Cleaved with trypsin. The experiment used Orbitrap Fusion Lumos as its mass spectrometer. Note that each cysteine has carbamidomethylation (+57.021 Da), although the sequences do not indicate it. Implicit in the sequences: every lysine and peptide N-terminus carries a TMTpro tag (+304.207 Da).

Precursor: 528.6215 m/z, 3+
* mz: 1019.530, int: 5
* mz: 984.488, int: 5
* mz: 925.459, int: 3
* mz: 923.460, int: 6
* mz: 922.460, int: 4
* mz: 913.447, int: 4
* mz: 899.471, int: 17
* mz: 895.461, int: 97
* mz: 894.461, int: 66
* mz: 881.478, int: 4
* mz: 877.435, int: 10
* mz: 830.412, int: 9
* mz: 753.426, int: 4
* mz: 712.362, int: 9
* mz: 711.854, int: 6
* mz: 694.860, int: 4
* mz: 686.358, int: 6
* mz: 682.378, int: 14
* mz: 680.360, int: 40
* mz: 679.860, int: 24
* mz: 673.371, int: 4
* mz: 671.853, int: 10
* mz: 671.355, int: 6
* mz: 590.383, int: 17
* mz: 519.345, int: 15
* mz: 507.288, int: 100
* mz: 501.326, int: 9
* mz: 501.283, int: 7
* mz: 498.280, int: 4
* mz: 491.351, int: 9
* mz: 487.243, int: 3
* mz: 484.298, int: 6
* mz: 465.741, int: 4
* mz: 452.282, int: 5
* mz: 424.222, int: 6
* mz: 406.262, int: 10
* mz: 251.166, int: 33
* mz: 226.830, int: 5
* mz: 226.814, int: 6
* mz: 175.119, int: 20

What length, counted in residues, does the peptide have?
Its length is 12 residues.

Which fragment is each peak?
{"y1 +R": 175.119, "y4 +GLR": 501.326, "y4++": 251.166, "y8++": 424.222, "b1 +T": 406.262, "b2 +I": 519.345, "b3 +A": 590.383, "b6 +M[+15.9949]GS": 881.478, "y4-NH3": 484.298, "y6-NH3": 686.358, "y8-NH3": 830.412, "b8-CH4SO": 1019.530, "a2": 491.351, "p-CH4SO+++": 507.288}

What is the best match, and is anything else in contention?
TIAM[+15.9949]GSSDGLRR, very strong